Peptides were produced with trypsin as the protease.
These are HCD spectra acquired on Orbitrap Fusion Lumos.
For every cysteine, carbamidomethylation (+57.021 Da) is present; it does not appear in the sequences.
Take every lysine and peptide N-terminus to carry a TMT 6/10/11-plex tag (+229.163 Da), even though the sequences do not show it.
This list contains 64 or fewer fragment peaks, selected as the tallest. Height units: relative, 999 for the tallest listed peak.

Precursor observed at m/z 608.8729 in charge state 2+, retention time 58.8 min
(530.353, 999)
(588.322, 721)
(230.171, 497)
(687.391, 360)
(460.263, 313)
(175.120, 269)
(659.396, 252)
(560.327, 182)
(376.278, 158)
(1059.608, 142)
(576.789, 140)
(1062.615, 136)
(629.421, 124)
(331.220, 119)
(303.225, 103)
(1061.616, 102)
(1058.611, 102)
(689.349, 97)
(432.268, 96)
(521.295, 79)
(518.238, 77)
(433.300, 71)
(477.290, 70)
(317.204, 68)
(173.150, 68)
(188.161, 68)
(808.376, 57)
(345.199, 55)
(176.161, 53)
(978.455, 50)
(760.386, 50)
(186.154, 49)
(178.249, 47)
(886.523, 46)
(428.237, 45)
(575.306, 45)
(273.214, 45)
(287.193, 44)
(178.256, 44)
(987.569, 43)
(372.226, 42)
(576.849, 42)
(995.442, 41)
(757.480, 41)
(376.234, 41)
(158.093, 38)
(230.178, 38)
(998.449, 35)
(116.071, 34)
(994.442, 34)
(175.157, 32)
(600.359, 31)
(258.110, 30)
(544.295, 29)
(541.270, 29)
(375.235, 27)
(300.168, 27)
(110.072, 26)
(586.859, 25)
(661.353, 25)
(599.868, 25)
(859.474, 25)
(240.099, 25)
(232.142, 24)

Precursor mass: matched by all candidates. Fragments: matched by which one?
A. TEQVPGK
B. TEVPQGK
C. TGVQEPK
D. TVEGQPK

A - TEQVPGK. How many b and y ions does each candidate match? 10 for A, 6 for B, 3 for C and 3 for D.

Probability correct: 99%
Ions assigned:
ion	m/z
y3	530.35
b3	588.32
cleaved tag	230.17
b4	687.39
b2	460.26
a4	659.40
a3	560.33
y1	376.28
y4	629.42
b1	331.22
a1	303.23
a2	432.27
y2	433.30
y6	886.52
y5	757.48
parent-NH3^2	600.36
internal-EQ	258.11
parent-H2O^2	599.87
internal-EQ-H2O	240.10